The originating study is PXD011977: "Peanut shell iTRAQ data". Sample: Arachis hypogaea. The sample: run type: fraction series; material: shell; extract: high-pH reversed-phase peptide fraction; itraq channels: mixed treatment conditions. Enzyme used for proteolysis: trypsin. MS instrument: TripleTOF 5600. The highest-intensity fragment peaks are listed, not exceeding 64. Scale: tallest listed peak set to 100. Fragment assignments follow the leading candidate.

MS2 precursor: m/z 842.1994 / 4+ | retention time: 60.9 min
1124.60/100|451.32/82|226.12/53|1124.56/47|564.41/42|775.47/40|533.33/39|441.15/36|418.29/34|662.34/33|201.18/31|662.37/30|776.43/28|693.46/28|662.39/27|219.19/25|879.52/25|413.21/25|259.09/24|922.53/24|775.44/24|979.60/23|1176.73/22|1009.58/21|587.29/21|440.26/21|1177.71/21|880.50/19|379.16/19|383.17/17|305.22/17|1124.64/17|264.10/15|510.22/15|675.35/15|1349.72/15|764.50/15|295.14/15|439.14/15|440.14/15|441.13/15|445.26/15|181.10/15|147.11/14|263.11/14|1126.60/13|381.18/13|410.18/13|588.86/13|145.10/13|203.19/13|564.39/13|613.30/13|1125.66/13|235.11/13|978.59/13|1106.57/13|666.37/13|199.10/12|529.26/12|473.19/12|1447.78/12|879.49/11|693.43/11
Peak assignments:
  451.32 y1 +K[iTRAQ8plex]
  693.43 y3 +EL
  879.52 y5 +DA
  440.26 y5++
  978.59 y6 +V
  418.29 b1 +[iTRAQ8plex]-I
  533.33 b2 +D
  662.37 b3 +E
  775.44 b4 +I
  922.53 b5 +F
  1124.56 b7 +SD
  1106.57 b7-H2O
  587.29 internal-PQVFD
Best candidate: [iTRAQ8plex]-IDEIFSDPQVFDFFANPTVDAELK[iTRAQ8plex], 0.90
Elemental formula: C142[13C]14H233N33[15N]2O47
Calculated mass: 3364.7328 Da
Matched intensity: 27%
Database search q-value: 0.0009
Source protein: ATP synthase delta chain (Ahy_B01g054294, A0A445ATN6)
Protein positions: 91-114
Order taken from the database: S6-D7, P8-T18, D20-A21, E22-L23